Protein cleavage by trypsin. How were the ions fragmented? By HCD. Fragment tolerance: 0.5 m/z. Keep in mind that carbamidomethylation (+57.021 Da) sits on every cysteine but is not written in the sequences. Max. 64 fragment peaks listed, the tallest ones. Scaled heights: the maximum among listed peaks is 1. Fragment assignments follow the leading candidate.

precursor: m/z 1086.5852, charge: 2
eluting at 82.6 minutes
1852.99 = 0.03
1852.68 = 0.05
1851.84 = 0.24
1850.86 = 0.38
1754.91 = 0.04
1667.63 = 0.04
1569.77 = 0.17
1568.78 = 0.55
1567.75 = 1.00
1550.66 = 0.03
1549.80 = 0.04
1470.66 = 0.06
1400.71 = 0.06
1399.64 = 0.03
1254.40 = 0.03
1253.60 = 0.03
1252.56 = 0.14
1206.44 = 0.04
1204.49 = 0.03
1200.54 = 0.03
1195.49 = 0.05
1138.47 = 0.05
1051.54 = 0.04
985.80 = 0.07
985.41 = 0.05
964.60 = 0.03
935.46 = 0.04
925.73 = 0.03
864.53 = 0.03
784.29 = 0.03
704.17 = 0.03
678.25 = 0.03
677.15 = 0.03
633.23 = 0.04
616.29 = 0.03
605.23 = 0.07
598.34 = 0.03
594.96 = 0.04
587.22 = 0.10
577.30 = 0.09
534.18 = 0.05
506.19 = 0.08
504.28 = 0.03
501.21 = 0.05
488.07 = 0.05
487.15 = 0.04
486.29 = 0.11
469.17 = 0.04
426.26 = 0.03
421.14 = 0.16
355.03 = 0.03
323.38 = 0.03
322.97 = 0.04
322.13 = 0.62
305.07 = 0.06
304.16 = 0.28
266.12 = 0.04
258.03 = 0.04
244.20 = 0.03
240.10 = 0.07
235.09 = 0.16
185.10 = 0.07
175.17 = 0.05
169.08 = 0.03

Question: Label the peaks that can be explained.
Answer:
- 175.17: y1
- 486.29: y4
- 633.23: y5
- 964.60: y8
- 1051.54: y9
- 1138.47: y10
- 1195.49: y11
- 598.34: y11(2+)
- 1252.56: y12
- 1399.64: y13
- 1470.66: y14
- 1567.75: y15
- 784.29: y15(2+)
- 1850.86: y18
- 185.10: b2
- 322.13: b3
- 506.19: b5
- 605.23: b6
- 678.25: b14(2+)
- 469.17: y4-17
- 616.29: y5-17
- 1549.80: y15-18
- 985.41: y19-18(2+)
- 304.16: b3-18
- 488.07: b5-18
- 587.22: b6-18
- 577.30: a6
- 487.15: y4 13C
- 1253.60: y12 13C
- 1568.78: y15 13C
- 1851.84: y18 13C

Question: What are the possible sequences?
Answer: ALHPSVPAFGGSSFLAFPTLR [firm, 99%]

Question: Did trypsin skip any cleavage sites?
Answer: No.

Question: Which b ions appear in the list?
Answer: b2, b3, b5, b6 and b14.